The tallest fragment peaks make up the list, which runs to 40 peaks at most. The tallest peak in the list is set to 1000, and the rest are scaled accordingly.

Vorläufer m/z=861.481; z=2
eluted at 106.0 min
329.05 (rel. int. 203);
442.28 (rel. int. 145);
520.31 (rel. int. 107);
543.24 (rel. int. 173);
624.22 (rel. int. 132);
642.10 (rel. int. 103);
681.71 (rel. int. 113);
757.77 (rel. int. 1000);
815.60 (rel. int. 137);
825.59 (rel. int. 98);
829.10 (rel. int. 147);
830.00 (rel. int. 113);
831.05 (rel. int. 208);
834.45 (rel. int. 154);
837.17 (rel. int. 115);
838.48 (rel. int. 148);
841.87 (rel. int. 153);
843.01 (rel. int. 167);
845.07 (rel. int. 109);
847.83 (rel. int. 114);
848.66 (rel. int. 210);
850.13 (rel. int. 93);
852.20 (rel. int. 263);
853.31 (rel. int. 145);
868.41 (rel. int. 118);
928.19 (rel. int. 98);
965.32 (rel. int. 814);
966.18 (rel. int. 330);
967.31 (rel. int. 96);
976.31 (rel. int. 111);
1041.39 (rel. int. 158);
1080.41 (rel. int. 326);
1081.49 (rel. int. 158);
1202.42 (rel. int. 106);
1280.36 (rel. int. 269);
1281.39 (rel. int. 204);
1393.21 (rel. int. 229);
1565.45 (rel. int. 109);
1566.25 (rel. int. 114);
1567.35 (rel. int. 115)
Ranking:
- (+229.16)-VITVDGN(+0.98)IC(+57.02)SGK(+229.16) 55%
Peaks accounted for: y3+ at 520.31 | y7+ at 965.32 | y8+ at 1080.41 | y10+ at 1280.36 | b1+ at 329.05 | b2+ at 442.28 | b3+ at 543.24 | b4+ at 642.10 | b9+ at 1202.42 | b4-H2O+ at 624.22 | parent-H2O++ at 852.20 | y7+ iso1 at 966.18 | y8+ iso1 at 1081.49 | y10+ iso1 at 1281.39

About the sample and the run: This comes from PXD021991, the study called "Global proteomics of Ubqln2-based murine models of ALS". The study covers Homo sapiens and Mus musculus. Sample details: material: hippocampus; tmt channels: Ubqln2 knockout and wild type littermates mixed; method: TMT10-plex SPS-MS3, Orbitrap Fusion; fraction: 12. Digestion enzyme: trypsin. Fragmentation was carried out by CID. MS2 resolution: low (0.5 m/z tolerance).